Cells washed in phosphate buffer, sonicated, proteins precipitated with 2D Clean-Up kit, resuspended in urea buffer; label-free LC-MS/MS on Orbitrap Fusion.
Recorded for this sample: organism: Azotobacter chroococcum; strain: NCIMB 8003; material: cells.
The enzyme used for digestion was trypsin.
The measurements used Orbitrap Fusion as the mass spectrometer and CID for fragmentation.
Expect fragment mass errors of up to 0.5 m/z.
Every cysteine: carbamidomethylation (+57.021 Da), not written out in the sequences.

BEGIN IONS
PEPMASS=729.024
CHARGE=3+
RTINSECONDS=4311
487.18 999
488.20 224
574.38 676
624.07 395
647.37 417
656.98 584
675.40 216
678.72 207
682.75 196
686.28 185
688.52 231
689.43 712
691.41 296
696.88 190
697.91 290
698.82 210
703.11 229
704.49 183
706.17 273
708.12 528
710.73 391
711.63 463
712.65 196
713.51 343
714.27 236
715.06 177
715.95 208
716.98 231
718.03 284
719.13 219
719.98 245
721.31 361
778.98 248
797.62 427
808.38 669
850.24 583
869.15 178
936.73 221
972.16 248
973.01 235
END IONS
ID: FM[+15.9949]VGPVACEVTGISFSPDQK
Probability: 90%
Formula: C96H149N23O31S2; Theoretical neutral mass: 2184.0231 Da; Explained intensity: 38%; Backbone bonds with an ion: 5 of 19; Stretches of unproven order: F1-V6, A7-I13, P17-K20
Matched peaks: 487.18 is y4, 488.20 is y4 isotope, 574.38 is y5, 647.37 is b6, 689.43 is b13++, 721.31 is y6, 797.62 is b15-H2O++, 808.38 is y7, 850.24 is b16++